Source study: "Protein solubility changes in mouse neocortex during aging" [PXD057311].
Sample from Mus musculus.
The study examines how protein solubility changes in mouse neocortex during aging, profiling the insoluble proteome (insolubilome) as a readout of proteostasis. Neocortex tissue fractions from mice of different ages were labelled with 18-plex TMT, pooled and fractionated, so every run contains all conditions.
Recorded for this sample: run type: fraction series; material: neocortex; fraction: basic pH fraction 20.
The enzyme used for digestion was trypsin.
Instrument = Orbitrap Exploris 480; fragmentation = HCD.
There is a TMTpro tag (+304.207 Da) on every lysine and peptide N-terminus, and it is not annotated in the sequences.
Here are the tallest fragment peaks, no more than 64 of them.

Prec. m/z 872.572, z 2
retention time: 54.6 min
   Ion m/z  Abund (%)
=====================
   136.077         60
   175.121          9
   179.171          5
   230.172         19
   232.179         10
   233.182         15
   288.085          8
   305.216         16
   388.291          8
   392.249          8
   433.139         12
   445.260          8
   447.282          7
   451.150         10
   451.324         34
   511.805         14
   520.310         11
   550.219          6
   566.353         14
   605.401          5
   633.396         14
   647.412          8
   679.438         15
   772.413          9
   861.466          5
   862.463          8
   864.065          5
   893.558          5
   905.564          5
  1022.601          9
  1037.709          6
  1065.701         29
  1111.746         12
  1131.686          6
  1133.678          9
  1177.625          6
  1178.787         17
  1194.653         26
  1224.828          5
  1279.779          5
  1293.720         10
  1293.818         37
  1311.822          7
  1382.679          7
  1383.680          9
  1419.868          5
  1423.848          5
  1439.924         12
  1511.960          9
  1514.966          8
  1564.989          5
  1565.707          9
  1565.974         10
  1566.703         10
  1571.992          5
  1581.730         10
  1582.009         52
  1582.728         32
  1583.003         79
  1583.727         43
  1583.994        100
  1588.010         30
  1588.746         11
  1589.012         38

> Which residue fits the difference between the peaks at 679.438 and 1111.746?
The peaks are 432.308 apart, matching lysine (K) with a TMTpro tag with residue mass 432.302.

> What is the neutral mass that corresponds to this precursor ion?
1743.129 Da = 2 × (m/z − 1.00728).

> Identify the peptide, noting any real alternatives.
SQLKIDK, probability 99%

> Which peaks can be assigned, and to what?
y_1 at 451.32, y_2 at 566.35, y_3 at 679.44, y_4 at 1111.75, y_5 at 1224.83, b_1 at 392.25, b_2 at 520.31, b_3 at 633.40, b_4 at 1065.70, b_5 at 1178.79, b_6 at 1293.82, b_6++ at 647.41, a_3 at 605.40, a_4 at 1037.71, precursor-NH3++ at 864.07, whole tag at 305.22